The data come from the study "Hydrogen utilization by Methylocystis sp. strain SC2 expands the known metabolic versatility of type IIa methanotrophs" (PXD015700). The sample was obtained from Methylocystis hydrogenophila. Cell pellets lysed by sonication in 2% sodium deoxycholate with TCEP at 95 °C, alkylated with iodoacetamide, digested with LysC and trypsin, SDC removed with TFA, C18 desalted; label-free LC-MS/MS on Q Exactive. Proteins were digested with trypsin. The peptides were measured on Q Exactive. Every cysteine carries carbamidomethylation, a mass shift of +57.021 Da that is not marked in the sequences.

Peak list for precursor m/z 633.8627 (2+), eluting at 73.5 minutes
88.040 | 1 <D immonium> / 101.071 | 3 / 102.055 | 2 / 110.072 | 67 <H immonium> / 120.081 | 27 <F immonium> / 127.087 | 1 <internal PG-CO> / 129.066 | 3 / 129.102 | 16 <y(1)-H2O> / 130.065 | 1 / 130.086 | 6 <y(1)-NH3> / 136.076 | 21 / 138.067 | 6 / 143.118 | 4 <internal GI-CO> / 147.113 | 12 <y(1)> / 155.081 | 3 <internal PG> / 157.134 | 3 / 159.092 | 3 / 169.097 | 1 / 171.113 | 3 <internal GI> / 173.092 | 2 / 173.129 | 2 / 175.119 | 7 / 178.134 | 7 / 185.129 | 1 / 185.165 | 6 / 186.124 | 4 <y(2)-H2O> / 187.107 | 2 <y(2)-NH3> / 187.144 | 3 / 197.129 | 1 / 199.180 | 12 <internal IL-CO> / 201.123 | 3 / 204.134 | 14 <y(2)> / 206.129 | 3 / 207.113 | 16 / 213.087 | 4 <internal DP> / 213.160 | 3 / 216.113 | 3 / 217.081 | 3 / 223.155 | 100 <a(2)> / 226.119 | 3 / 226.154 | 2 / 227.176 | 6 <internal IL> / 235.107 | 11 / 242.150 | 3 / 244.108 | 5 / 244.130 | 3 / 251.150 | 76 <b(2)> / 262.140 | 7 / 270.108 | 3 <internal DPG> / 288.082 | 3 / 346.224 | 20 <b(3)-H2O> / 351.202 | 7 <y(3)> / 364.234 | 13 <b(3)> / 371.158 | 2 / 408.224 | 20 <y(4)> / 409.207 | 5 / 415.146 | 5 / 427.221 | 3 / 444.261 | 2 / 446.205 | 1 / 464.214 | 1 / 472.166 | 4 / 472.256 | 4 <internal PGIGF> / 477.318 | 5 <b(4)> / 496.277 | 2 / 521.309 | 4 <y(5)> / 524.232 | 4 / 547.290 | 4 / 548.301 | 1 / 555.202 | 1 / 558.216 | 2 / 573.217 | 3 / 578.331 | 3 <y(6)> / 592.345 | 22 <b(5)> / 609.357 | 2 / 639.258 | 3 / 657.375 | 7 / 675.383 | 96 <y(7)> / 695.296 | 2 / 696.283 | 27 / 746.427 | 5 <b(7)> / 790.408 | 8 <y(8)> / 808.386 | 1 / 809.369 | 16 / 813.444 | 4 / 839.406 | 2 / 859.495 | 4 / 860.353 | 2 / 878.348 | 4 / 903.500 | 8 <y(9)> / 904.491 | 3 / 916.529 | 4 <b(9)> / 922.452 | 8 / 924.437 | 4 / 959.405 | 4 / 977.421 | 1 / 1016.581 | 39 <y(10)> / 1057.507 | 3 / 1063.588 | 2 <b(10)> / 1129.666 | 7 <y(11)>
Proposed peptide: HILLDPGIGFGK
Match probability: 99%
Modifications: none | Elemental formula: C60H95N15O15 | Share of listed intensity explained: 69% | Protein: Dihydropteroate synthase (folP, A0ABX6EG24) | Position in protein: 184-195 | Order not fixed by the main ion series: none